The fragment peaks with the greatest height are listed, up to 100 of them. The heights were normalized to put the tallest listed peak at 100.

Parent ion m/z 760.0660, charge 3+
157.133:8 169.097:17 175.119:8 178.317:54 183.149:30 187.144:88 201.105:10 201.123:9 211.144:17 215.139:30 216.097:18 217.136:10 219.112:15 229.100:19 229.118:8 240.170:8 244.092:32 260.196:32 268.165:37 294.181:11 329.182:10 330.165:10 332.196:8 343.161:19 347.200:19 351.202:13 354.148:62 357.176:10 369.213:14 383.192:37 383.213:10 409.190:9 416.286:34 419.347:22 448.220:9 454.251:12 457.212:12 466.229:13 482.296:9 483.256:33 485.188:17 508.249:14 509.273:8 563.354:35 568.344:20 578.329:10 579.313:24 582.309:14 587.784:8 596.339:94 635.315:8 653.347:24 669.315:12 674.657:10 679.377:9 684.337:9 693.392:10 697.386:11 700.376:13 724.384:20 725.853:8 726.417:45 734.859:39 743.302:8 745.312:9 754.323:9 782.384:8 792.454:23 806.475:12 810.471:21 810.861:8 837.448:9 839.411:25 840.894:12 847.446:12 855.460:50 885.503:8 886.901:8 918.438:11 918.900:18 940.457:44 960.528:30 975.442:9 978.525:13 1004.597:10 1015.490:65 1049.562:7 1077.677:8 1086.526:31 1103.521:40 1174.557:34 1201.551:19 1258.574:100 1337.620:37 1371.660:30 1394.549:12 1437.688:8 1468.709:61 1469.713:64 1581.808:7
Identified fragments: a2 (187.144), b2 (215.139), GDA internal (244.092), y2 (260.196), PAV internal (268.165), b3-H2O (294.181), TNL internal (329.182), IGDA internal (357.176), PAVT internal (369.213), PIGD internal (383.192), y4 (416.286), b5 (482.296), PAVTN internal (483.256), y8 2+ (508.249), y5 (563.354), PAVTNL internal (596.339), b7-H2O (679.377), b7 (697.386), y13-H2O 2+ (725.853), y6 (726.417), y13 2+ (734.859), b8-H2O (792.454), b8 (810.471), y7-H2O (837.448), y15-H2O 2+ (839.411), y7 (855.460), y8 (1015.490), y9 (1086.526), y10 (1201.551), y11 (1258.574), y12 (1371.660), y13 (1468.709), y13 isotope (1469.713), y14 (1581.808)
Likeliest peptide: TLPAVTNLPIGDAC[+57.0215]EYFGVLK - probable, 95%
Modified residues: carbamidomethylation on C14
Molecular formula: C104H164N24O31S
Theoretical neutral mass: 2277.1715 Da
Bond coverage: 14 of 20
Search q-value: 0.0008
Precursor neutral mass: 2277.176 Da
Residues whose order the peaks leave open: T1-L2, P3-V5, T6-N7, G18-V19, L20-K21

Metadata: Conditions of this sample: organism: Homo sapiens; method: Orbitrap Fusion Lumos, trypsin digest, EThcD. The proteins were cleaved with trypsin. Precursors were fragmented using HCD.